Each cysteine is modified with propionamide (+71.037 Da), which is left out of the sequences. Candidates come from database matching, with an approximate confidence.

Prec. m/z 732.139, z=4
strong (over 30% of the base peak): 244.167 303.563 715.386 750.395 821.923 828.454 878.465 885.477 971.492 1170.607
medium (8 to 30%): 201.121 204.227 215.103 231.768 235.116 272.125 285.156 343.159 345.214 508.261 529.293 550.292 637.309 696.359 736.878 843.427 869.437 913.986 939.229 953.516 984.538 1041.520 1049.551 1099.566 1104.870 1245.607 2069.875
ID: KGTELWLGVDALGLNIYEHDDKLTPK - very strong, 99%
Theoretical neutral mass: 2924.5284 Da; Explained intensity: 74%; Backbone bonds with an ion: 13 of 25; Protein match: Radixin (RDX, Q32LP2); Species: Bos taurus; Precursor neutral mass: 2924.527 Da
Matched peaks: 215.103 = int. VD; 244.167 = y(2); 272.125 = int. GVD; 285.156 = int. GLN; 343.159 = int. GVDA; 345.214 = y(3); 529.293 = b(5); 550.292 = b(10)++; 715.386 = b(6); 736.878 = y(12)++; 821.923 = y(14)++; 828.454 = b(7); 878.465 = y(15)++; 885.477 = b(8); 913.986 = y(16)++; 953.516 = y(8); 971.492 = y(17)++; 984.538 = b(9); 1049.551 = y(19)++; 1099.566 = b(10); 1170.607 = b(11); 1245.607 = y(10)

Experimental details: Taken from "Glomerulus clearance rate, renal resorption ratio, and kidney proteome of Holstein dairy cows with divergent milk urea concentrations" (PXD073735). This sample is of Bos taurus origin. Sample details: strain: German Holstein; material: kidney cortex and medulla; medium: total mixed ration, 15% crude protein. The proteins were cleaved with trypsin. Recorded on Q Exactive HF.